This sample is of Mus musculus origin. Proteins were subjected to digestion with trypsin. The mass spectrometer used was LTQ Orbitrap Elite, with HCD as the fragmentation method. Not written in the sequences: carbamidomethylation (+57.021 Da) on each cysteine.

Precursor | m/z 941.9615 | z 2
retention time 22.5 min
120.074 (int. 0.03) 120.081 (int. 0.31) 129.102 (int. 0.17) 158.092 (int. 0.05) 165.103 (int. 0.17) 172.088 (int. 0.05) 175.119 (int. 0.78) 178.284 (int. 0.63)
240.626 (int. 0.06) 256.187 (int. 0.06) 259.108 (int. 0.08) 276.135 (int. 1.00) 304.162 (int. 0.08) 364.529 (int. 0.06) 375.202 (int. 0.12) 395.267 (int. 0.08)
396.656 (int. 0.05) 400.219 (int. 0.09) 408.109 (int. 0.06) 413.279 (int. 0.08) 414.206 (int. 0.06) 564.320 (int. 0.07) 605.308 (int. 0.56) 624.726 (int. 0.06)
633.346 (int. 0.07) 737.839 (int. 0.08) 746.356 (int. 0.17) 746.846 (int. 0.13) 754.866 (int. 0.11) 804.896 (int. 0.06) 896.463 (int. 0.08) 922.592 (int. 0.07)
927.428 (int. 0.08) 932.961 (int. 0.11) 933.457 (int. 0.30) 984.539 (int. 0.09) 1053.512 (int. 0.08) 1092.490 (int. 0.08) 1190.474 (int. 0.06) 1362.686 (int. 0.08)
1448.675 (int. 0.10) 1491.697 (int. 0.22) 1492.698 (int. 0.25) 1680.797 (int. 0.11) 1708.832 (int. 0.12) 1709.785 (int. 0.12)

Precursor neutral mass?
Neutral mass: 1881.908 Da; formula: (m/z − 1.00728) × 2.

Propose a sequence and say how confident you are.
1. FQVPSDRECLSFLER	high

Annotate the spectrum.
120.081	immonium F
158.092	y1-NH3+
175.119	y1+
259.108	b2-NH3+
276.135	b2+
304.162	y2+
375.202	b3+
400.219	y3-NH3+
564.320	y4+
605.308	y9++
633.346	y5-H2O+
746.356	y12-NH3++
754.866	y12++
932.961	precursor-H2O++
933.457	precursor-NH3++
1053.512	y8+
1448.675	b12-H2O+
1491.697	y12-NH3+
1492.698	y12-NH3+ isotope
1708.832	b14+